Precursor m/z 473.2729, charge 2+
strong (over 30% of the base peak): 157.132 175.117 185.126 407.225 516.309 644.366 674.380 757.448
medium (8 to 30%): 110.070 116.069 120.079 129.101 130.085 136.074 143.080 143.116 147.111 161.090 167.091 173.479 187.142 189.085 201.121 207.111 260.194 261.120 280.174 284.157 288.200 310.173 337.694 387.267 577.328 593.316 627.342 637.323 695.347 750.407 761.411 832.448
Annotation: 147.111 -> y_1; 310.173 -> y_2; 407.225 -> y_3; 577.328 -> y_5; 674.380 -> y_6; 337.694 -> y_6++; 761.411 -> y_7; 832.448 -> y_8; 185.126 -> b_2; 129.101 -> y_1-H2O; 130.085 -> y_1-NH3; 157.132 -> a_2; 136.074 -> imm. Y
Suggested sequence: LASPGIPYK (prob. 99%)
PTMs: none
Mass error: -2.0 ppm
Protein's organism: Labeo rohita
Precursor neutral mass: 944.531 Da
Order taken from the database: G5-I6

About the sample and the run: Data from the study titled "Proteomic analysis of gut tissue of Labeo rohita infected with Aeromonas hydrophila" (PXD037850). Sample source (organism): Labeo rohita. The sample: material: intestine tissue; treatment: vehicle (PBS injection); time: 48 hours post infection. For digestion, trypsin was used. How were the spectra acquired? On Orbitrap Fusion, using HCD.